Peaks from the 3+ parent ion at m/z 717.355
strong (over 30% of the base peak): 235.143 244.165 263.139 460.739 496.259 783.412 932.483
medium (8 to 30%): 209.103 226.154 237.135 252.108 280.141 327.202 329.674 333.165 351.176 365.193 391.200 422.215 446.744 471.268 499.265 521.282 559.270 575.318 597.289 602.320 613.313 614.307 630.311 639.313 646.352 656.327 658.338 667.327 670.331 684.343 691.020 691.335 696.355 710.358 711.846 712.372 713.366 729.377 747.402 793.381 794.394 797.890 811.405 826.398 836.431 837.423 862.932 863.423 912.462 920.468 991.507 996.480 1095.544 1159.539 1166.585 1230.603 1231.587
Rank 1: YVVHNVAHAYGQTATFM(+15.99)PK (very strong, 99%)
PTMs: oxidation on M17; Calculated mass: 2149.0415 Da; Matched intensity: 75%; Backbone bonds with an ion: 13 of 18; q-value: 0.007; Residues the ladder does not order: Y1-V2, V3-H4, G11-Q12, T15-F16, P18-K19
Ion assignments: internal-AH 209.103, y2-H2O 226.154, a2 235.143, internal-VH 237.135, y2 244.165, internal-HN 252.108, b2 263.139, internal-AHA 280.141, y3-CH4SO 327.202, internal-VHN 351.176, y3 391.200, internal-HNVA 422.215, b8^2+ 460.739, a4 471.268, b9^2+ 496.259, b4 499.265, y5-CH4SO 575.318, b11-H2O^2+ 597.289, b5 613.313, y5 639.313, y6-CH4SO 646.352, b12^2+ 670.331, y6 710.358, b13-H2O^2+ 711.846, b6 712.372, y7-CH4SO 747.402, b7 783.412, y7-H2O 793.381, y15-CH4SO^2+ 794.394, b15-H2O^2+ 797.890, y7 811.405, y15^2+ 826.398, b8 920.468, y9-CH4SO 932.483, b9 991.507, y9 996.480, y10-CH4SO 1095.544, y10 1159.539, y11-CH4SO 1166.585

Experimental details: Sample conditions: organism: marine metagenome; material: seawater viral concentrate; extract: exoproteins 10 kDa to 0.2 µm, TCA/acetone precipitated. Protein digestion was performed with trypsin. Acquisition: HCD on Q Exactive.